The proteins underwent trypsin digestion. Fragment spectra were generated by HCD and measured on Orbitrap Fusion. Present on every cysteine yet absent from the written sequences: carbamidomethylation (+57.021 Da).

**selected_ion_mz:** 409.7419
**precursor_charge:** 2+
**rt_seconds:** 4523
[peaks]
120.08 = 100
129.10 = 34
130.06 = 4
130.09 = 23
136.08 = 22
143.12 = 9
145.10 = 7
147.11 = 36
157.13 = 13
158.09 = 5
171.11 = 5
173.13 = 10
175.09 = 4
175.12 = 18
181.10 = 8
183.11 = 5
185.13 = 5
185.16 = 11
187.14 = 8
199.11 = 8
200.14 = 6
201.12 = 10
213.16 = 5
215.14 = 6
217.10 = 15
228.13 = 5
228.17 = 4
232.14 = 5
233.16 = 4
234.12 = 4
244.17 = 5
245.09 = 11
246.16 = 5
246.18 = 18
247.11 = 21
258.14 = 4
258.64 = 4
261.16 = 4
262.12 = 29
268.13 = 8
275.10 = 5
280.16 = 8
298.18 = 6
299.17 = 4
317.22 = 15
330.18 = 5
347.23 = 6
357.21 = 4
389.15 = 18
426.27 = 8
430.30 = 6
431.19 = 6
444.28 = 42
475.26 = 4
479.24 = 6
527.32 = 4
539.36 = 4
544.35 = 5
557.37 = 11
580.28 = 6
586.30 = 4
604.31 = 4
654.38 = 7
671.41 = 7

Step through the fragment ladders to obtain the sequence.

The precursor sits at m/z 409.7419 with charge 2+, so the neutral mass is 817.469 Da.

Reading the y ions from the C-terminus, with water plus a proton (19.018) as the start:
y1 147.11: +128.09 = K
y2 246.18: +99.07 = V
y3 347.23: +101.05 = T
y4 444.28: +97.05 = P
y5 557.37: +113.09 = L/I
y6 671.41: +114.04 = N
Last y ion to whole peptide (MH+): 147.07 = F

FNIPTVK, calculated mass 817.470 Da, is the peptide that was matched. The steps do not tell L from I, so the letters chosen there are not shown by the ladders.

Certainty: secure, 99%
Fragment assignments:
- imm. F, 120.08
- y1-H2O, 129.10
- y1-NH3, 130.09
- y1, 147.11
- internal-PT-CO, 171.11
- internal-TV-CO, 173.13
- internal-PT-H2O, 181.10
- internal-TV-H2O, 183.11
- internal-PT, 199.11
- internal-NI-CO, 200.14
- internal-TV, 201.12
- internal-NI, 228.13
- y2-H2O, 228.17
- a2, 234.12
- b2-NH3, 245.09
- y2, 246.18
- b2, 262.12
- internal-PTV-H2O, 280.16
- internal-PTV, 298.18
- y3, 347.23
- y4-H2O, 426.27
- y4, 444.28
- y5-H2O, 539.36
- y5, 557.37
- y6-NH3, 654.38
- y6, 671.41